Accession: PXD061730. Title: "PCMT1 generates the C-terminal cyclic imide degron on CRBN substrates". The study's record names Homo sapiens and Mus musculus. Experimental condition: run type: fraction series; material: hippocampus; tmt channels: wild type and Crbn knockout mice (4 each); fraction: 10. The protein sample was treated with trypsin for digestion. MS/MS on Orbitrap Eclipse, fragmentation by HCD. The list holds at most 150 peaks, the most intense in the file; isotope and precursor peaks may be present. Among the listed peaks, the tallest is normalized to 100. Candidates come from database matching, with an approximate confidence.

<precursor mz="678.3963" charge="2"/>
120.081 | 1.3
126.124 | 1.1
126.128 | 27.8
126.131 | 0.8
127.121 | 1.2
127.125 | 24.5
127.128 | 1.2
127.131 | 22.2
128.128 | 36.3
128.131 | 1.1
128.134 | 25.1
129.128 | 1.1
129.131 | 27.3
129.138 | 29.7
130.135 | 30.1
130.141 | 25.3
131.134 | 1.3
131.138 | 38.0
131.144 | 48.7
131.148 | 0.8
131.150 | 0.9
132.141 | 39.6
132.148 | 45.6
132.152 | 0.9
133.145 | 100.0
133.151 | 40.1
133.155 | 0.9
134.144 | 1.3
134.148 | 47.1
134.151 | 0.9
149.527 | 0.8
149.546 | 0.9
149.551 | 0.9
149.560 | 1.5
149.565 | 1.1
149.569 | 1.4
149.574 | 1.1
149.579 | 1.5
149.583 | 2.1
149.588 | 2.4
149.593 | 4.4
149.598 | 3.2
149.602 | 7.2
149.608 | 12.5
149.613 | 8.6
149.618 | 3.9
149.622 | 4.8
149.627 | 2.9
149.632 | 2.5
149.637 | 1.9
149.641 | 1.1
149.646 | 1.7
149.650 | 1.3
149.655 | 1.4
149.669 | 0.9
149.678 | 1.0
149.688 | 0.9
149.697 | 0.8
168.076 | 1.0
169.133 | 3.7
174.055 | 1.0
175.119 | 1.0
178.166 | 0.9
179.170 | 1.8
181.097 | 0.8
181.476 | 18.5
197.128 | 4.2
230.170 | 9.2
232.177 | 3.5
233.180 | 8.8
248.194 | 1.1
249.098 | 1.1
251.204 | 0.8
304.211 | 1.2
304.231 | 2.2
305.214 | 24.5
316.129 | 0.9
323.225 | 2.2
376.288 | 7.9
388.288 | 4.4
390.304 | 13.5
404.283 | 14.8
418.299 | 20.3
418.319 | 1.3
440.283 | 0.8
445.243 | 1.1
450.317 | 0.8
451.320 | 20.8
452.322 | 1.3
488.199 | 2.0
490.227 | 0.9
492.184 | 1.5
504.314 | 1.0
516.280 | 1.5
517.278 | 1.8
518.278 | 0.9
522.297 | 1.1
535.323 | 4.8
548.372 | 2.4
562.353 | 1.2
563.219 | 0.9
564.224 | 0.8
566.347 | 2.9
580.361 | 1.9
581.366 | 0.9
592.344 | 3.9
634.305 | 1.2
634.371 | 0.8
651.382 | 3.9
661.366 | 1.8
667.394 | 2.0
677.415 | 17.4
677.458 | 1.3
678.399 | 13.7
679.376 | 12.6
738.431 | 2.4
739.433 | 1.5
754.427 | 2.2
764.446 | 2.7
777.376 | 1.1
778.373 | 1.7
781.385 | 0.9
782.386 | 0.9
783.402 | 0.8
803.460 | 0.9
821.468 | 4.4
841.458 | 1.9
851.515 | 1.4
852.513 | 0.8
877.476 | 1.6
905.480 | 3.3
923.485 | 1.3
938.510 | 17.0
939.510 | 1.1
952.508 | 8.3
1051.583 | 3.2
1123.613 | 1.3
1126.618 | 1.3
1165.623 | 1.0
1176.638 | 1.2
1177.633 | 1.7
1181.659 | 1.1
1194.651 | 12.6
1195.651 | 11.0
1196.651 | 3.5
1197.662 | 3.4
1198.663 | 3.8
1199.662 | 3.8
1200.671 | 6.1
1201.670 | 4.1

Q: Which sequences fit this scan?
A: [TMTpro]-VMGSPEK[TMTpro]
Confidence in the match: probable, 90%

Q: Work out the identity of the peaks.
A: [(451.320, "y1+"), (580.361, "y2+"), (764.446, "y4+"), (821.468, "y5+"), (952.508, "y6+"), (404.283, "b1+"), (535.323, "b2+"), (592.344, "b3+"), (905.480, "b6+"), (562.353, "y2-H2O+"), (803.460, "y5-H2O+"), (661.366, "b4-H2O+"), (376.288, "a1+"), (877.476, "a6+"), (678.399, "prec++"), (305.214, "cleaved tag"), (126.124, "reporter ion"), (126.128, "reporter ion"), (126.131, "reporter ion"), (127.121, "reporter ion"), (127.125, "reporter ion"), (127.128, "reporter ion"), (127.131, "reporter ion"), (128.128, "reporter ion"), (128.131, "reporter ion"), (128.134, "reporter ion"), (129.128, "reporter ion"), (129.131, "reporter ion"), (129.138, "reporter ion"), (130.135, "reporter ion"), (130.141, "reporter ion"), (131.134, "reporter ion"), (131.138, "reporter ion"), (131.144, "reporter ion"), (131.148, "reporter ion"), (131.150, "reporter ion"), (132.141, "reporter ion"), (132.148, "reporter ion"), (132.152, "reporter ion"), (133.145, "reporter ion"), (133.151, "reporter ion"), (133.155, "reporter ion"), (134.144, "reporter ion"), (134.148, "reporter ion"), (134.151, "reporter ion"), (452.322, "y1+ 13C"), (581.366, "y2+ 13C")]

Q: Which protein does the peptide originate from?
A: Intermembrane lipid transfer protein VPS13C (Vps13c, Q8BX70, Mus musculus), residues 2439 to 2445.

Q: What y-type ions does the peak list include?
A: y1, y2, y4, y5 and y6.

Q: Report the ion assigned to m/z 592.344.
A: m/z 592.344, ion b3+, the first 3 residues (VMG), charge 1+.

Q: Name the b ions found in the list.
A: b1, b2, b3 and b6.